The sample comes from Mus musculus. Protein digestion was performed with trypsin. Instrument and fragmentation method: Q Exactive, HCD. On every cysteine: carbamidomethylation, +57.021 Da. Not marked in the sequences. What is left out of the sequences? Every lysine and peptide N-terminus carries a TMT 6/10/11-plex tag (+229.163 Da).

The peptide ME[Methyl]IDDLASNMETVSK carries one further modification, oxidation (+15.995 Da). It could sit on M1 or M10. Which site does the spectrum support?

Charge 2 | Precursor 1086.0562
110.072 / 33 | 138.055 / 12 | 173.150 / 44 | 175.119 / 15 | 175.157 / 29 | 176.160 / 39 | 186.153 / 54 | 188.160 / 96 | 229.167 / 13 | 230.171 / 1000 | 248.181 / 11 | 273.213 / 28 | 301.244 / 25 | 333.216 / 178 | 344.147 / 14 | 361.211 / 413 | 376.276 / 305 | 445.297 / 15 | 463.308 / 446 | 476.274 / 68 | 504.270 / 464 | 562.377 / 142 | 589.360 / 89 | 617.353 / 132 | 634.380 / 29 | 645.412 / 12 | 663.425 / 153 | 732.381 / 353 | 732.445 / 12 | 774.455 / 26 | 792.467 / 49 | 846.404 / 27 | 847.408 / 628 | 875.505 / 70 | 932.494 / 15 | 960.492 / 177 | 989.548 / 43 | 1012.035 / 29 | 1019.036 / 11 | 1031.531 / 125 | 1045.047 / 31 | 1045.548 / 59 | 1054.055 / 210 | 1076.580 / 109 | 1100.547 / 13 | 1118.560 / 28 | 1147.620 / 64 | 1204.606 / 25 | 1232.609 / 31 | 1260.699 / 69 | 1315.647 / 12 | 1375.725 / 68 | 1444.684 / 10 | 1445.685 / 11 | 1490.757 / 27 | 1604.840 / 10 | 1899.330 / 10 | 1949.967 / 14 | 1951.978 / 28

Site: M10. Peptide: ME[Methyl]IDDLASNM[Oxidation]ETVSK. There is a fit between b1 at 361.211, b2 at 504.270 and b5 at 847.408 and M10, and none between b1 at 361.211, b2 at 504.270 and b5 at 847.408 and M1.

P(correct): 0.90
Fragment matches: 230.171 = cleaved tag; 333.216 = a1; 344.147 = internal IDD; 361.211 = b1; 376.276 = y1; 445.297 = y2-H2O; 463.308 = y2; 476.274 = a2; 504.270 = b2; 562.377 = y3; 589.360 = a3; 617.353 = b3; 645.412 = y4-H2O; 663.425 = y4; 732.381 = b4; 774.455 = y5-H2O; 792.467 = y5; 847.408 = b5; 875.505 = y6-CH4SO; 932.494 = a6; 960.492 = b6; 989.548 = y7-CH4SO; 1031.531 = b7; 1054.055 = parent-CH4SO^2; 1076.580 = y8-CH4SO; 1100.547 = b8-H2O; 1118.560 = b8; 1147.620 = y9-CH4SO; 1204.606 = a9; 1232.609 = b9; 1260.699 = y10-CH4SO; 1315.647 = b10-CH4SO; 1375.725 = y11-CH4SO; 1444.684 = b11-CH4SO; 1445.685 = b11-CH4SO+i; 1490.757 = y12-CH4SO